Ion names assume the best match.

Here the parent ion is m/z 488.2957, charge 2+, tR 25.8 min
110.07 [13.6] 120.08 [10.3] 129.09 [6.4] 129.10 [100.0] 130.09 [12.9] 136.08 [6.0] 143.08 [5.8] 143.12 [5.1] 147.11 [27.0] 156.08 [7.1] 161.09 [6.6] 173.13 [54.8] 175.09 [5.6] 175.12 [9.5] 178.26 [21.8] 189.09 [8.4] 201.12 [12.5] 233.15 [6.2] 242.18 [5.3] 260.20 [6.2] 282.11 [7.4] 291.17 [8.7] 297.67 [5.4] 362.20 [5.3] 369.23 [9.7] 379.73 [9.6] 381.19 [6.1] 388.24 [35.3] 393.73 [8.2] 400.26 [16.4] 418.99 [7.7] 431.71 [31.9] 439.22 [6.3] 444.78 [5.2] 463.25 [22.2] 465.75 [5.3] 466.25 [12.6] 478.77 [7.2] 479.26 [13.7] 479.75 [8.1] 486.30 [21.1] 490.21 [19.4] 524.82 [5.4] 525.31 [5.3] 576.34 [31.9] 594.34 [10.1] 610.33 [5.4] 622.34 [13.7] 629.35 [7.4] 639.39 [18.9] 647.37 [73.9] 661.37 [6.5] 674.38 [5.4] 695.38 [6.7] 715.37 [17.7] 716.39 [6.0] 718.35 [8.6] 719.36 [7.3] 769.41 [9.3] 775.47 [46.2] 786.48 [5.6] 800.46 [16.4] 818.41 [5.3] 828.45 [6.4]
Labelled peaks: 147.11 is y1 +K, 291.17 is y3 +GS, 362.20 is y4 +A, 463.25 is y5 +T, 576.34 is y6 +I, 647.37 is y7 +A, 775.47 is y8 +K, 388.24 is y8^2, 444.78 is y9^2 +L, 201.12 is b2 +SL, 400.26 is b4 +KA, 129.10 is y1-18, 130.09 is y1-17, 379.73 is y8-17^2, 173.13 is a2
Leading candidate: SLKAITAGSK
Confidence: near certain, 99%
Modified residues: none
Chemical formula: C42H78N12O14
Monoisotopic mass: 974.5760 Da
Mass error: +0.8 ppm
Intensity explained: 50%
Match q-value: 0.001
Source protein: Endonuclease G, mitochondrial (ENDOG, Q14249)
Residues: 288-297
Species: Homo sapiens
Stretches of unproven order: G8-S9

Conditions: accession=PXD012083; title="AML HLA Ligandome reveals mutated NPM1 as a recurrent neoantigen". The sample analysed here came from Homo sapiens. Recorded for this sample: clinical group: acute myeloid leukemia; extract: HLA-bound peptides (immunoprecipitation). The peptides under study were measured in the absence of a protease digestion step. Frag. method: HCD.